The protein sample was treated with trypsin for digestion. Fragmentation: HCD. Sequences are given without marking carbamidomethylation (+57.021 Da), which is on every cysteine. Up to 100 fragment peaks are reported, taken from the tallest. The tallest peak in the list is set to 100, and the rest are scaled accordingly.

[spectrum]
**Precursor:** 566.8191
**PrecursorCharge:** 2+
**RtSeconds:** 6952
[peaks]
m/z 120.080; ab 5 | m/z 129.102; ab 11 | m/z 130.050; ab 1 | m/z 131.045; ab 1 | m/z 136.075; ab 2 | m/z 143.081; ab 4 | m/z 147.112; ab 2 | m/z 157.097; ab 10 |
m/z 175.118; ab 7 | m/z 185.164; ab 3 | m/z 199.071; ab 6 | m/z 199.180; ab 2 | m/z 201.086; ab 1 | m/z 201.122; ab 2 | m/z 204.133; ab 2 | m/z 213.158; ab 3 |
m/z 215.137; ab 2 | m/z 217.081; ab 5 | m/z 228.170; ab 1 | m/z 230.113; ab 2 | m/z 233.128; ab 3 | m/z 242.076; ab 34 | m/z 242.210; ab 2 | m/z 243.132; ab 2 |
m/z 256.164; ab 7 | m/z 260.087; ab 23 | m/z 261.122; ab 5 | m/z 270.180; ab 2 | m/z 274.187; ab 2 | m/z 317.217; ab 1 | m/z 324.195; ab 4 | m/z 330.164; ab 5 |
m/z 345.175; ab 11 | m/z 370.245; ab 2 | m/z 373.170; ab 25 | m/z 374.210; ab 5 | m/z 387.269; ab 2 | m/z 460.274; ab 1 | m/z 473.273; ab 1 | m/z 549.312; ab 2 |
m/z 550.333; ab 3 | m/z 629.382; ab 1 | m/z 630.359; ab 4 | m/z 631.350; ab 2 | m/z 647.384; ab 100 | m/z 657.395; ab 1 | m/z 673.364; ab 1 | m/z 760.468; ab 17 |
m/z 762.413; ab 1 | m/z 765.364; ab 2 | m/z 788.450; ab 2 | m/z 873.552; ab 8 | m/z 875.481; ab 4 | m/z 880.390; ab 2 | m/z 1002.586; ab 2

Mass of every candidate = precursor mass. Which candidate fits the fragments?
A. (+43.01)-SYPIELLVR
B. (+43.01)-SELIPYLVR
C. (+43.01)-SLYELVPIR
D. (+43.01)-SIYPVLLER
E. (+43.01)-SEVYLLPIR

Selected: B, (+43.01)-SELIPYLVR.

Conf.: 0.99
Peak labels: 647.384 y5, 242.076 b2-H2O, 373.170 b3, 260.087 b2, 760.468 y6, 345.175 a3, 873.552 y7, 175.118 y1, 261.122 PY internal, 630.359 y5-NH3, 324.195 y5^2+, 233.128 PY-CO internal, 550.333 y4, 185.164 LV-CO internal, 213.158 LV internal, 274.187 y2, 215.137 EL-CO internal, 136.075 imm(Y), 370.245 y3-NH3, 243.132 EL internal, 387.269 y3, 1002.586 y8, 473.273 PYLV internal, 131.045 b1